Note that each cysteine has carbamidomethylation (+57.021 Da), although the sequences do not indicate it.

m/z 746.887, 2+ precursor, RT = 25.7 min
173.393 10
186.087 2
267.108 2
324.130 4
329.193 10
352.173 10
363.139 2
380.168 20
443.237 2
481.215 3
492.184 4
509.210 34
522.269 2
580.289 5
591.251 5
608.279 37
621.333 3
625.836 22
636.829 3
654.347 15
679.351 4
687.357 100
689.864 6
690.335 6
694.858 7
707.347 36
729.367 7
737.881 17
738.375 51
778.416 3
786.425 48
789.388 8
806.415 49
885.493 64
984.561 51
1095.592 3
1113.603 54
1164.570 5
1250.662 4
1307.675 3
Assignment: NAGHEVVVPFNPGR (very high)
Theoretical neutral mass: 1491.7583 Da; Matched intensity: 94%; Protein match: Catalase-peroxidase (katG, A0A0D8FQQ1); Protein positions: 550-563; Organism: Ferrimicrobium acidiphilum; Measured neutral mass: 1491.759 Da; Residues the ladder does not order: P9-F10, P12-R14
Labelled peaks: 329.19 [y3]; 443.24 [y4]; 687.36 [y6]; 786.43 [y7]; 885.49 [y8]; 984.56 [y9]; 1113.60 [y10]; 1250.66 [y11]; 625.84 [y11^2+]; 1307.68 [y12]; 654.35 [y12^2+]; 689.86 [y13^2+]; 186.09 [b2]; 380.17 [b4]; 509.21 [b5]; 608.28 [b6]; 707.35 [b7]; 806.42 [b8]; 1164.57 [b11]; 1095.59 [y10-H2O]; 363.14 [b4-NH3]; 492.18 [b5-NH3]; 591.25 [b6-NH3]; 789.39 [b8-NH3]; 352.17 [a4]; 481.22 [a5]; 679.35 [a7]; 778.42 [a8]; 737.88 [prec-H2O^2+]; 738.38 [prec-NH3^2+]; 267.11 [internal HE]; 324.13 [internal GHE]

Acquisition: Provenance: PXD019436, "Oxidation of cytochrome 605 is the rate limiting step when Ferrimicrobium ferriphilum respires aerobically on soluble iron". Origin (species): Ferrimicrobium acidiphilum DSM 19497. Sample details: run type: fraction series; strain: DSM 19497; material: cells; fraction: basic reverse phase fraction 09. The peptides result from digestion with trypsin. The instrument in this experiment was Orbitrap Fusion; ions were fragmented by HCD.